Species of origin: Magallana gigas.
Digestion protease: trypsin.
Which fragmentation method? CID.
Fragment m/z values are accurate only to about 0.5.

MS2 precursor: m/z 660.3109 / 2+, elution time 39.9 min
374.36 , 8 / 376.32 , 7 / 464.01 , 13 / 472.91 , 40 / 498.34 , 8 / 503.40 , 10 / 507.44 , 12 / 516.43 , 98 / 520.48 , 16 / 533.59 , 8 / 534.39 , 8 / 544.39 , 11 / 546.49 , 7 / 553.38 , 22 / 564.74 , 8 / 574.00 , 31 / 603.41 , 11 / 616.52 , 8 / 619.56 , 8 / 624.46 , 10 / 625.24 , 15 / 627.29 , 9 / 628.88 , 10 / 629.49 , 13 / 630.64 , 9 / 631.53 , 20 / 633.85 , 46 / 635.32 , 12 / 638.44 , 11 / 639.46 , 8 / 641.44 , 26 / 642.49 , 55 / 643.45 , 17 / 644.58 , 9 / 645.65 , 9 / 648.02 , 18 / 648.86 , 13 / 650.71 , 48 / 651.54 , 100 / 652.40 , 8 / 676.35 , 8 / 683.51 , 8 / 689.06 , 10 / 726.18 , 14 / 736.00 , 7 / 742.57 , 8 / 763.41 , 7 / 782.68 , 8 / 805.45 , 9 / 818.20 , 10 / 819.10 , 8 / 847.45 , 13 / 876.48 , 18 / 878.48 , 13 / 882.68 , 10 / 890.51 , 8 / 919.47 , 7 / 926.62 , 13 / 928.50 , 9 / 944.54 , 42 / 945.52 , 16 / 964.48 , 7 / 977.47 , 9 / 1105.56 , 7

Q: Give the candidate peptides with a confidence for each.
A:
1. (+42.01)-MDSPSEKENLK (prob. 0.99)

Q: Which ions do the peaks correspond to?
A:
* 374.36 = y3
* 376.32 = b3
* 472.91 = y8(2+)
* 503.40 = y4
* 516.43 = y9(2+)
* 574.00 = y10(2+)
* 631.53 = y5
* 651.54 = prec-18(2+)
* 847.45 = y7
* 944.54 = y8
* 945.52 = y8 M+1

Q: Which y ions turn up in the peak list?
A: y3, y4, y5, y7, y8, y9 and y10.

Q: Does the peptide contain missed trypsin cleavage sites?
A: The chain stayed uncut after K7, which makes 1.